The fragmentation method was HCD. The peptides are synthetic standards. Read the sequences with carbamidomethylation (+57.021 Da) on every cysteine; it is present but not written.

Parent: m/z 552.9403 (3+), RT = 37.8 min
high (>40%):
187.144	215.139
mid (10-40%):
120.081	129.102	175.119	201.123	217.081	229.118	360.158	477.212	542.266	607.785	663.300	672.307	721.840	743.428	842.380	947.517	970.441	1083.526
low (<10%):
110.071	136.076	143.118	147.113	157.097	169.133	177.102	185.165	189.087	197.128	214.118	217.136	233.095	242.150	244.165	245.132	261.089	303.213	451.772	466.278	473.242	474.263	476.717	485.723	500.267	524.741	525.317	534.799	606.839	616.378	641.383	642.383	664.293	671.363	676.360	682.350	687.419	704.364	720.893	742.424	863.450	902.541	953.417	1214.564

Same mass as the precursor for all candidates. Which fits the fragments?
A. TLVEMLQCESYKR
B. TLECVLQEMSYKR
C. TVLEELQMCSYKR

Option: A; peptide: TLVEMLQCESYKR. In terms of matched b and y ions, the counts are 14 for A, 5 for B and 7 for C.

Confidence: 99%
What each peak is:
175.119 → y1+
303.213 → y2+
466.278 → y3+
682.350 → y5+
842.380 → y6+
970.441 → y7+
485.723 → y7++
1083.526 → y8+
542.266 → y8++
1214.564 → y9+
607.785 → y9++
672.307 → y10++
721.840 → y11++
215.139 → b2+
953.417 → y7-NH3+
476.717 → y7-H2O++
477.212 → y7-NH3++
663.300 → y10-H2O++
197.128 → b2-H2O+
187.144 → a2+
189.087 → internal-ES-CO
201.123 → internal-VE-CO
217.081 → internal-ES
217.136 → internal-ML-CO
229.118 → internal-VE
233.095 → internal-EM-CO
242.150 → internal-LQ
245.132 → internal-ML
261.089 → internal-EM
360.158 → internal-VEM
473.242 → internal-LVEM
136.076 → imm. Y